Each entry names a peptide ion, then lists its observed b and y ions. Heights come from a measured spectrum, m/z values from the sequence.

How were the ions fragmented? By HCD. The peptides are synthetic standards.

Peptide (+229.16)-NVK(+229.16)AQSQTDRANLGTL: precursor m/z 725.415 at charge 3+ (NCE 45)
#1 {344.213, 100} (b1)
#2 {443.282, 36} (b2)
#3 {400.773, 25} (b3(2+))
#4 {500.321, 25} (b5(2+))
#5 {744.436, 25} (y7)
#6 {436.292, 19} (b4(2+))
#7 {715.904, 17} (b9(2+))
#8 {132.102, 16} (y1)
#9 {233.150, 13} (y2)
#10 {543.837, 12} (b6(2+))
#11 {607.867, 12} (b7(2+))
#12 {1175.601, 5} (y11)
#13 {859.463, 4} (y8)
#14 {1374.697, 4} (y13)
#15 {658.390, 3} (b8(2+))
#16 {800.539, 3} (b3)
#17 {960.511, 3} (y9)
#18 {1088.569, 3} (y10)
#19 {871.577, 2} (b4)
#20 {1303.660, 2} (y12)
#21 {403.255, 1} (y4)

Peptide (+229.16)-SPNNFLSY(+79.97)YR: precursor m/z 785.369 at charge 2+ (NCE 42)
#1 {317.202, 100} (b1)
#2 {175.119, 80} (y1)
#3 {642.341, 66} (b4)
#4 {789.409, 35} (b5)
#5 {668.244, 29} (y4)
#6 {1253.535, 26} (y9)
#7 {528.298, 24} (b3)
#8 {781.328, 21} (y5)
#9 {338.182, 16} (y2)
#10 {928.396, 16} (y6)
#11 {581.212, 14} (y3)
#12 {902.493, 12} (b6)
#13 {989.525, 10} (b7)
#14 {1042.439, 9} (y7)
#15 {414.255, 3} (b2)

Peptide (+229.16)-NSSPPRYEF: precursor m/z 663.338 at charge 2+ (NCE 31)
#1 {518.277, 100} (b3)
#2 {580.799, 73} (b8(2+))
#3 {434.746, 58} (b6(2+))
#4 {808.399, 55} (y6)
#5 {982.463, 45} (y8)
#6 {895.431, 32} (y7)
#7 {344.213, 30} (b1)
#8 {431.245, 28} (b2)
#9 {711.346, 10} (y5)
#10 {516.277, 7} (b7(2+))
#11 {712.383, 5} (b5)

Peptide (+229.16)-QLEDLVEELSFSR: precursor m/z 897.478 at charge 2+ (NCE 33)
#1 {715.382, 100} (b4)
#2 {1079.573, 88} (y9)
#3 {358.229, 85} (b1)
#4 {1436.727, 53} (y12)
#5 {828.466, 50} (b5)
#6 {927.535, 47} (b6)
#7 {1185.620, 46} (b8)
#8 {609.336, 41} (y5)
#9 {1056.578, 38} (b7)
#10 {1194.600, 37} (y10)
#11 {1323.643, 34} (y11)
#12 {175.119, 29} (y1)
#13 {600.355, 26} (b3)
#14 {738.378, 26} (y6)
#15 {471.313, 23} (b2)
#16 {966.489, 18} (y8)
#17 {867.421, 16} (y7)
#18 {496.251, 14} (y4)
#19 {1298.704, 14} (b9)
#20 {1619.837, 11} (b12)
#21 {262.151, 8} (y2)
#22 {409.219, 7} (y3)
#23 {1385.736, 7} (b10)

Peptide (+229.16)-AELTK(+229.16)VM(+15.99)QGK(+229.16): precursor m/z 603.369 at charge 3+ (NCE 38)
#1 {550.858, 100} (b6(2+))
#2 {644.382, 93} (b4)
#3 {501.323, 82} (b5(2+))
#4 {430.250, 65} (b2)
#5 {433.297, 51} (y2)
#6 {561.356, 44} (y3)
#7 {301.207, 39} (b1)
#8 {376.276, 33} (y1)
#9 {543.334, 32} (b3)
#10 {708.391, 14} (y4)
#11 {624.375, 13} (b7(2+))
#12 {689.928, 10} (y8(2+))
#13 {633.386, 9} (y7(2+))
#14 {688.405, 9} (b8(2+))
#15 {754.450, 9} (y9(2+))
#16 {807.460, 8} (y5)
#17 {716.915, 7} (b9(2+))
#18 {1001.640, 4} (b5)
#19 {1100.708, 4} (b6)

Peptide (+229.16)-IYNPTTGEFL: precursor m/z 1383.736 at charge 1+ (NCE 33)
#1 {620.361, 100} (b3)
#2 {343.254, 51} (b1)
#3 {506.318, 49} (b2)
#4 {1105.573, 29} (b8)
#5 {764.383, 21} (y7)
#6 {818.461, 21} (b5)
#7 {919.509, 17} (b6)
#8 {1252.641, 12} (b9)
#9 {717.413, 10} (b4)
#10 {976.530, 9} (b7)
#11 {279.170, 3} (y2)
#12 {566.282, 3} (y5)
#13 {878.425, 2} (y8)

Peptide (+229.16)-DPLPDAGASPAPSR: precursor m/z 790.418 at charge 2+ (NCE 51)
#1 {345.197, 100} (b1)
#2 {175.119, 31} (y1)
#3 {442.250, 28} (b2)
#4 {555.334, 27} (b3)
#5 {813.421, 16} (y9)
#6 {359.204, 14} (y3)
#7 {767.414, 14} (b5)
#8 {343.185, 5} (y7(2+))
#9 {895.472, 4} (b7)
#10 {262.151, 3} (y2)
#11 {430.241, 3} (y4)
#12 {614.326, 3} (y6)
#13 {742.384, 3} (y8)
#14 {685.363, 2} (y7)
#15 {838.451, 2} (b6)
#16 {928.448, 2} (y10)
#17 {1025.501, 2} (y11)
#18 {1235.638, 1} (y13)

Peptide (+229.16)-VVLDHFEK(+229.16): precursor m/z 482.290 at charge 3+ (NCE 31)
#1 {656.418, 100} (b4)
#2 {505.318, 77} (y2)
#3 {397.242, 70} (b5(2+))
#4 {652.387, 63} (y3)
#5 {376.276, 29} (y1)
#6 {395.226, 26} (y4(2+))
#7 {428.307, 11} (b2)
#8 {470.776, 11} (b6(2+))
#9 {541.391, 9} (b3)
#10 {535.298, 8} (b7(2+))
#11 {793.477, 8} (b5)
#12 {329.239, 6} (b1)
#13 {326.697, 3} (y3(2+))
#14 {452.740, 3} (y5(2+))
#15 {558.816, 3} (y7(2+))
#16 {509.282, 2} (y6(2+))
#17 {789.446, 2} (y4)
#18 {904.473, 1} (y5)

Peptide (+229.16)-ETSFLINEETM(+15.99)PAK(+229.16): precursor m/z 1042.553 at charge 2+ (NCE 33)
#1 {544.366, 100} (y3)
#2 {376.276, 50} (y1)
#3 {807.445, 45} (b5)
#4 {694.361, 37} (b4)
#5 {359.213, 36} (b1)
#6 {920.529, 27} (b6)
#7 {547.292, 25} (b3)
#8 {460.260, 20} (b2)
#9 {1034.572, 17} (b7)
#10 {1163.615, 9} (b8)
#11 {792.449, 5} (y5)
#12 {1292.657, 5} (b9)
#13 {447.313, 4} (y2)
#14 {691.401, 4} (y4)
#15 {1393.705, 4} (b10)
#16 {1050.534, 2} (y7)
#17 {1277.661, 2} (y9)
#18 {1390.745, 1} (y10)

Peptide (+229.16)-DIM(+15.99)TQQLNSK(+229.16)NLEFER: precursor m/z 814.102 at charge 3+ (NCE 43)
#1 {345.197, 100} (b1)
#2 {175.119, 50} (y1)
#3 {458.281, 34} (b2)
#4 {451.230, 22} (y3)
#5 {304.162, 7} (y2)
#6 {580.273, 7} (y4)
#7 {605.317, 6} (b3)
#8 {807.400, 6} (y6)
#9 {693.357, 5} (y5)
#10 {867.970, 5} (y12(2+))
#11 {683.370, 3} (y9(2+))
#12 {226.119, 2} (y3(2+))
#13 {582.832, 2} (y7(2+))
#14 {626.348, 2} (y8(2+))
#15 {706.364, 2} (b4)
#16 {739.912, 2} (y10(2+))
#17 {834.423, 2} (b5)
#18 {1251.689, 2} (y8)
#19 {1365.732, 2} (y9)
#20 {803.941, 1} (y11(2+))
#21 {918.494, 1} (y13(2+))
#22 {1164.657, 1} (y7)
#23 {1478.816, 1} (y10)

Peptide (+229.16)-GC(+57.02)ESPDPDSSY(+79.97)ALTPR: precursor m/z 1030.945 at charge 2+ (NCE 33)
#1 {875.377, 100} (b6)
#2 {1186.514, 61} (y10)
#3 {974.434, 30} (y8)
#4 {272.172, 23} (y2)
#5 {663.297, 23} (b4)
#6 {576.265, 20} (b3)
#7 {1087.456, 20} (b8)
#8 {1398.594, 8} (y12)
#9 {373.219, 7} (y3)
#10 {447.222, 6} (b2)
#11 {175.119, 5} (y1)
#12 {287.192, 4} (b1)
#13 {1485.626, 4} (y13)
#14 {557.341, 3} (y5)
#15 {486.303, 2} (y4)
#16 {887.402, 2} (y7)
#17 {972.429, 2} (b7)
#18 {1301.541, 2} (y11)
#19 {1575.587, 2} (b12)
#20 {1688.671, 2} (b13)
#21 {1789.719, 2} (b14)
#22 {800.370, 1} (y6)
#23 {1174.488, 1} (b9)
#24 {1886.772, 1} (b15)

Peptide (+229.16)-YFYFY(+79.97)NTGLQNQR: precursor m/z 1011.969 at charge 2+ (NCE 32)
#1 {393.234, 100} (b1)
#2 {540.302, 84} (b2)
#3 {703.365, 54} (b3)
#4 {175.119, 41} (y1)
#5 {1483.637, 35} (y11)
#6 {850.434, 33} (b4)
#7 {1630.705, 30} (y12)
#8 {715.385, 27} (y6)
#9 {1320.573, 24} (y10)
#10 {417.220, 23} (y3)
#11 {930.475, 20} (y8)
#12 {545.279, 17} (y4)
#13 {816.432, 16} (y7)
#14 {1173.505, 15} (y9)
#15 {303.178, 14} (y2)
#16 {1093.463, 14} (b5)
#17 {1207.506, 13} (b6)
#18 {1478.660, 13} (b9)
#19 {658.363, 9} (y5)
#20 {1365.575, 8} (b8)
#21 {1848.820, 8} (b12)
#22 {1308.554, 6} (b7)
#23 {1606.718, 5} (b10)

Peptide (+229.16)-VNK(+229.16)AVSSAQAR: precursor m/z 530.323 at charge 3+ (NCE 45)
#1 {175.119, 100} (y1)
#2 {572.858, 52} (b7(2+))
#3 {436.292, 49} (b4(2+))
#4 {529.342, 42} (b6(2+))
#5 {400.773, 39} (b3(2+))
#6 {329.239, 34} (b1)
#7 {619.316, 34} (y6)
#8 {789.421, 34} (y8)
#9 {485.826, 33} (b5(2+))
#10 {630.865, 31} (y10(2+))
#11 {608.377, 25} (b8(2+))
#12 {573.843, 22} (y9(2+))
#13 {443.282, 15} (b2)
#14 {532.284, 14} (y5)
#15 {707.925, 14} (b10(2+))
#16 {246.156, 11} (y2)
#17 {672.406, 11} (b9(2+))
#18 {445.252, 8} (y4)
#19 {374.215, 7} (y3)
#20 {1260.722, 6} (y10)

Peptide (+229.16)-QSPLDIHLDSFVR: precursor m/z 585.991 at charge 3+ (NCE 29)
#1 {770.425, 100} (b5)
#2 {736.399, 68} (y6)
#3 {437.233, 52} (y7(2+))
#4 {883.509, 43} (b6)
#5 {623.315, 37} (y5)
#6 {493.775, 36} (y8(2+))
#7 {873.458, 23} (y7)
#8 {510.787, 22} (b7(2+))
#9 {508.288, 20} (y4)
#10 {445.261, 16} (b2)
#11 {175.119, 12} (y1)
#12 {567.329, 11} (b8(2+))
#13 {358.229, 7} (b1)
#14 {624.843, 7} (b9(2+))
#15 {1101.569, 5} (y9)
#16 {655.398, 4} (b4)
#17 {668.359, 4} (b10(2+))
#18 {120.081, 3} (imm(F))
#19 {791.427, 3} (b12(2+))
#20 {551.288, 2} (y9(2+))
#21 {699.872, 2} (y12(2+))
#22 {986.542, 2} (y8)
#23 {274.187, 1} (y2)
#24 {1311.706, 1} (y11)
#25 {1398.738, 1} (y12)